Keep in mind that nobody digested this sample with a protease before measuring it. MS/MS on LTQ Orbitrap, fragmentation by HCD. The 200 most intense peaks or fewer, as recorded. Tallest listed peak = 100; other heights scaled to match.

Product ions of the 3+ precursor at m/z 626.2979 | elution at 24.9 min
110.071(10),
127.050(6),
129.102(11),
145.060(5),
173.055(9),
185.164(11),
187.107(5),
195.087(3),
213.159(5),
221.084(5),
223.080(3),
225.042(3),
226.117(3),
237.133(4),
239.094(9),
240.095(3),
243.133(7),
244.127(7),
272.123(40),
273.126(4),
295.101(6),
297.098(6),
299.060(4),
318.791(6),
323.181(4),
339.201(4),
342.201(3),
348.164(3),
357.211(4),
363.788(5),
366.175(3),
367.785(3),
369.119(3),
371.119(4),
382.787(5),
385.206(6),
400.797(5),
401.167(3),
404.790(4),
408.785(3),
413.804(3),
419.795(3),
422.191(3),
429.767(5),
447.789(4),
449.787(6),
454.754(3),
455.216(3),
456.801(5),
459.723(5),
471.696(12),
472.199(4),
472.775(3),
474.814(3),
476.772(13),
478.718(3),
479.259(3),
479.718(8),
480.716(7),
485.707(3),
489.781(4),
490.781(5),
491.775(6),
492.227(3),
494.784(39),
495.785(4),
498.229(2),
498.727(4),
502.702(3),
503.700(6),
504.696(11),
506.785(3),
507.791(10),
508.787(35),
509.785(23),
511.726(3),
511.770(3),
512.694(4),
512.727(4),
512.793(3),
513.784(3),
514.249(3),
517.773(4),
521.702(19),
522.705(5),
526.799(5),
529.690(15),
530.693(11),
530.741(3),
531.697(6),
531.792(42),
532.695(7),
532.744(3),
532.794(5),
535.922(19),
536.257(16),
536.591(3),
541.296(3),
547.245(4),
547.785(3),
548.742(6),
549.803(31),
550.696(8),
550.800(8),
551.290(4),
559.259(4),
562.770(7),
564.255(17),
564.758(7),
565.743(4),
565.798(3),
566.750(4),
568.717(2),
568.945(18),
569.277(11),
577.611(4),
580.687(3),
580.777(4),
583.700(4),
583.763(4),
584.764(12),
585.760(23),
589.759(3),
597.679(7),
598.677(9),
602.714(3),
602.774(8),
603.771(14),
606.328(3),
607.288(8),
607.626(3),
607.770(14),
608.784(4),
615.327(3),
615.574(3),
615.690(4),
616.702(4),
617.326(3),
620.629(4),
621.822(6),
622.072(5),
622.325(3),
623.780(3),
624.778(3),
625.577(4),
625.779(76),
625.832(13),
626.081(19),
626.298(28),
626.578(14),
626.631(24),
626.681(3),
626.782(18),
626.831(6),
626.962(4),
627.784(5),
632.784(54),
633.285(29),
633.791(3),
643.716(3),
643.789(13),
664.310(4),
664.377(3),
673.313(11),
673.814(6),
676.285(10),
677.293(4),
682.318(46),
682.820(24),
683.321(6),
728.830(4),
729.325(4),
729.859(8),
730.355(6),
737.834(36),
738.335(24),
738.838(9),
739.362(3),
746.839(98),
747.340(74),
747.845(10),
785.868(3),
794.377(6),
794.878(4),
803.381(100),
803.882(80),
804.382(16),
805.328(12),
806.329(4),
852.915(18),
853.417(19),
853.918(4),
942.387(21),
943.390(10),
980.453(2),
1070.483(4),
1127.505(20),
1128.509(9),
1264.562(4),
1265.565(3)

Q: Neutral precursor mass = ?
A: It comes to 1875.872 Da, via (m/z − 1.00728) × 3.

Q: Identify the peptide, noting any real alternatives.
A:
- GDVIEVHGKHEERQDE [confident]

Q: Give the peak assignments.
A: 803.381 y13 2+; 746.839 y12 2+; 803.882 y13 2+ M+1; 747.340 y12 2+ M+1; 632.784 y10 2+; 682.318 y11 2+; 272.123 b3; 737.834 y12-H2O 2+; 633.285 y10 2+ M+1; 626.298 precursor 3+; 626.631 precursor 3+ M+1; 738.335 y12-H2O 2+ M+1; 682.820 y11 2+ M+1; 942.387 y7; 1127.505 y9; 535.922 y13 3+; 853.417 y14 2+ M+1; 852.915 y14 2+; 568.945 y14 3+; 564.255 y9 2+; 804.382 y13 2+ M+2; 536.257 y13 3+ M+1; 471.696 y7 2+; 805.328 y6; 185.164 int. VI-CO; 569.277 y14 3+ M+1; 673.313 y11-H2O 2+; 747.845 y12 2+ M+2; 676.285 y5; 943.390 y7 M+1; 110.071 imm(H); 173.055 b2; 1128.509 y9 M+1; 738.838 y12-H2O 2+ M+2; 607.288 y15 3+; 564.758 y9 2+ M+1; 243.133 int. IE; 244.127 a3; 683.321 y11 2+ M+2; 794.377 y13-H2O 2+; 673.814 y11-H2O 2+ M+1; 385.206 b4; 145.060 a2; 213.159 int. VI; 547.245 y4; 1070.483 y8; 853.918 y14 2+ M+2; 273.126 b3 M+1; 1264.562 y10; 794.878 y13-H2O 2+ M+1; 323.181 int. HGK; 677.293 y5 M+1; 357.211 a4; 472.199 y7 2+ M+1; 806.329 y6 M+1; 237.133 int. VH; 536.591 y13 3+ M+2; 607.626 y15 3+ M+1; 366.175 int. EVH; 623.780 y10-H2O 2+; 479.259 int. IEVH; 195.087 int. HG; 514.249 b5; 633.791 y10 2+ M+2; 1265.565 y10 M+1; 348.164 int. EVH-H2O; 342.201 int. VIE